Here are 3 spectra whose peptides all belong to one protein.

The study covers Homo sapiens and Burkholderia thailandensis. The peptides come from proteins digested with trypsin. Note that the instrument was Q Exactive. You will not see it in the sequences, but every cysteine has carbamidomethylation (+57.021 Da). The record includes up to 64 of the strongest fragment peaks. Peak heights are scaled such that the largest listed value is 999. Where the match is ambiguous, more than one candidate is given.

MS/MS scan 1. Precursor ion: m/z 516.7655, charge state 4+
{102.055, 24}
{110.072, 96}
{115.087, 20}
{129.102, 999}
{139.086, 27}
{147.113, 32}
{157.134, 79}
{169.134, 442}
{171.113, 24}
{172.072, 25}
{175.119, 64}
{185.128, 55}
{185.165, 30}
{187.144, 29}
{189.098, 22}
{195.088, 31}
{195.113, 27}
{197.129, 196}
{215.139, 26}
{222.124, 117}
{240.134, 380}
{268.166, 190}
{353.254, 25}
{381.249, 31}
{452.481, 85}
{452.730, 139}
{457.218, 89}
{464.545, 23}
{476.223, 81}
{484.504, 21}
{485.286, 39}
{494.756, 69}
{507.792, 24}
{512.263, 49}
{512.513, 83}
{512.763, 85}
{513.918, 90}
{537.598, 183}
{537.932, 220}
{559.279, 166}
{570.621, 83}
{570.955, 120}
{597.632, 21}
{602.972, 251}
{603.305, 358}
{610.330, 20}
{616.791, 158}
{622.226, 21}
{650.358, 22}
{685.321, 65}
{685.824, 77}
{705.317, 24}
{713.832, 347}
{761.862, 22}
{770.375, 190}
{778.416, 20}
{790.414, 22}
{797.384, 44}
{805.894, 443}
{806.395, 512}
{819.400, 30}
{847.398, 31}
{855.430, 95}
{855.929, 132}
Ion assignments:
175.119  y1+
494.756  y8++
559.279  y9++
616.791  y10++
685.321  y11++
457.218  y11+++
713.832  y12++
476.223  y12+++
770.375  y13++
513.918  y13+++
805.894  y14++
537.598  y14+++
855.430  y15++
570.621  y15+++
602.972  y16+++
452.481  y16++++
484.504  y17++++
705.317  y12-NH3++
761.862  y13-NH3++
797.384  y14-NH3++
240.134  b2-H2O+
102.055  a1+
512.263  prec-H2O++++
512.513  prec-NH3++++
157.134  AL-CO internal
169.134  PV-CO internal
171.113  VA internal
185.128  AL internal
195.088  GH internal
197.129  PV internal
268.166  PVA internal
381.249  PVAL internal
110.072  immonium H
452.730  y16++++ 13C
512.763  prec-NH3++++ 13C
537.932  y14+++ 13C
570.955  y15+++ 13C
603.305  y16+++ 13C
685.824  y11++ 13C
806.395  y14++ 13C
855.929  y15++ 13C
Top candidate: EKPVALGHDEASWAQNRR, probability 99%

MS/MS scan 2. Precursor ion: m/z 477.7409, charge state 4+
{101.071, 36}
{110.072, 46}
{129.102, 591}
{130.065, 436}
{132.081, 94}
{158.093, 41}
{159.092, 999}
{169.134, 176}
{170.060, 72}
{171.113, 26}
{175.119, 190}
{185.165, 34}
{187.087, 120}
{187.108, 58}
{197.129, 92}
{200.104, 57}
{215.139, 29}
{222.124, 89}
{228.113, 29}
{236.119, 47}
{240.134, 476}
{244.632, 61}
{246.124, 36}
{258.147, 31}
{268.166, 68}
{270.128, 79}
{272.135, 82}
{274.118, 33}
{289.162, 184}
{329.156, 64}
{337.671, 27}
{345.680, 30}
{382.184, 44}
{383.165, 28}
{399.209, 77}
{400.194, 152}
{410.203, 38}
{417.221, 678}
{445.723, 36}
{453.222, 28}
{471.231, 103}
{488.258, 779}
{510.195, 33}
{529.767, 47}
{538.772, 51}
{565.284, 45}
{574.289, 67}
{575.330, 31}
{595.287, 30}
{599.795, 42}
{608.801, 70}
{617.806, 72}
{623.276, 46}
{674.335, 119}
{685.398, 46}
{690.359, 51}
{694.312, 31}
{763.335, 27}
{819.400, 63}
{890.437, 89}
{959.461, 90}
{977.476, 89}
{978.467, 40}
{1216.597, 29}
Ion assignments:
175.119  y1+
289.162  y2+
417.221  y3+
488.258  y4+
244.632  y4++
674.335  y5+
337.671  y5++
258.147  b2+
538.772  b10++
574.289  b11++
617.806  b12++
158.093  y1-NH3+
272.135  y2-NH3+
399.209  y3-H2O+
400.194  y3-NH3+
471.231  y4-NH3+
236.119  y4-NH3++
329.156  y5-NH3++
240.134  b2-H2O+
529.767  b10-H2O++
565.284  b11-H2O++
1216.597  b12-H2O+
608.801  b12-H2O++
169.134  PV-CO internal
171.113  VA internal
197.129  PV internal
200.104  AQ internal
246.124  SW-CO internal
268.166  PVA internal
274.118  SW internal
575.330  PVALGH internal
101.071  immonium Q
110.072  immonium H
159.092  immonium W
Top candidate: EKPVALGHDEASWAQNR, probability 98%

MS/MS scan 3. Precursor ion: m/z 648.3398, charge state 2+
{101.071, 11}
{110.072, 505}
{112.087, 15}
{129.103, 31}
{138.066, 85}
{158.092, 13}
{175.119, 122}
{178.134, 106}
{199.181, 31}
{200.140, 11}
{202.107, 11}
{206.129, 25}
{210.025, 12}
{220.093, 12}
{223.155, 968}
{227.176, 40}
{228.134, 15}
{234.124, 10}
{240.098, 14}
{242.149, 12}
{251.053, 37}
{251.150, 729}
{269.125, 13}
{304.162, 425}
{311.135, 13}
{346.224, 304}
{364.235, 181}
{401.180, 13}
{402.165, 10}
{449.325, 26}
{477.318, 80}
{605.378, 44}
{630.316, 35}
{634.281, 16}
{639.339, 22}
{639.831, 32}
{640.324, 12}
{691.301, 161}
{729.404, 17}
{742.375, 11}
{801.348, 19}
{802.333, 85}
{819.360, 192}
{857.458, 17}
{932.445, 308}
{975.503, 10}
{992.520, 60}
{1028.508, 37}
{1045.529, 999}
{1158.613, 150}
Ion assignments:
175.119  y1+
304.162  y2+
634.281  y5+
691.301  y6+
819.360  y7+
932.445  y8+
1045.529  y9+
1158.613  y10+
251.150  b2+
364.235  b3+
477.318  b4+
605.378  b5+
992.520  b9+
158.092  y1-NH3+
401.180  y3-H2O+
402.165  y3-NH3+
801.348  y7-H2O+
802.333  y7-NH3+
1028.508  y9-NH3+
346.224  b3-H2O+
223.155  a2+
449.325  a4+
639.339  prec-H2O++
639.831  prec-NH3++
199.181  IL-CO internal
227.176  IL internal
242.149  IQ internal
101.071  immonium Q
110.072  immonium H
112.087  immonium R-NH3
Top candidate: HILIQGNTDER, probability 99%

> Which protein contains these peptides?
Peptidoglycan-associated lipoprotein (pal, A0AAW9D4J5, Burkholderia thailandensis).

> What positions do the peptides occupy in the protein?
HILIQGNTDER (96-106), EKPVALGHDEASWAQNR (145-161), EKPVALGHDEASWAQNRR (145-162).

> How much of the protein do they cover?
They cover 29 of 169 residues (17%).